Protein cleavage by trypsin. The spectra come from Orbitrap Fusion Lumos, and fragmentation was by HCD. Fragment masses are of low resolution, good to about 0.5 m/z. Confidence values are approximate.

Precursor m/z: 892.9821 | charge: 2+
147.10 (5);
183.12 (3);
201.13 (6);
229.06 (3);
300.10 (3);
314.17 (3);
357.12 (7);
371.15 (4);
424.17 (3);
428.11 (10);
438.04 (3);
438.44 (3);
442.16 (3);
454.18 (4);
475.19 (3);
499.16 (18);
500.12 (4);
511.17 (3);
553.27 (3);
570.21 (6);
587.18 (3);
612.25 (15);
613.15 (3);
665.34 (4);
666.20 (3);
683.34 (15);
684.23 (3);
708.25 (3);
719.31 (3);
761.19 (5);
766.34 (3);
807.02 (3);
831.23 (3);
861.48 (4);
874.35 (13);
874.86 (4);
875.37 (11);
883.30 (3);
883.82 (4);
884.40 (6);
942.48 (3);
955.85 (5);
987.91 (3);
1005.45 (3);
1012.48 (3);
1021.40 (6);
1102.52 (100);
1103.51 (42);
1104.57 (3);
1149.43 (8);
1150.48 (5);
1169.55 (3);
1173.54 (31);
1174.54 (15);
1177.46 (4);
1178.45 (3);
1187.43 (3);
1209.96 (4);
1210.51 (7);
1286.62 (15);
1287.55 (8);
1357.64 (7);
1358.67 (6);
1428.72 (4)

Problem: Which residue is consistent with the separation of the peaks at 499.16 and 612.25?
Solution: The two peaks differ by 113.09; this matches leucine or isoleucine (L/I), residue mass 113.08.

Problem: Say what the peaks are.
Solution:
475.19 y5+
861.48 y9+
1005.45 y11+
1102.52 y12+
1173.54 y13+
1286.62 y14+
1357.64 y15+
1428.72 y16+
229.06 b2+
357.12 b3+
428.11 b4+
499.16 b5+
612.25 b6+
683.34 b7+
665.34 b7-H2O+
201.13 a2+
500.12 b5+ isotope
613.15 b6+ isotope
684.23 b7+ isotope
1103.51 y12+ isotope
1174.54 y13+ isotope
1287.55 y14+ isotope
1358.67 y15+ isotope

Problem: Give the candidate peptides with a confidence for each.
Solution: {"DLQAALAPGSLATTAAGTR": "99%"}

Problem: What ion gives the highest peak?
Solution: The ion observed at m/z 1102.52 is y12+. It represents the last 12 residues (PGSLATTAAGTR), charge 1+.

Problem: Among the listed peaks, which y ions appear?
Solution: y5, y9, y11, y12, y13, y14, y15 and y16.

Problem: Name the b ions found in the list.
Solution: b2, b3, b4, b5, b6 and b7.

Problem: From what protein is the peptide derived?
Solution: GTP-binding protein RAD (Rrad, O88667), residues 46 to 64.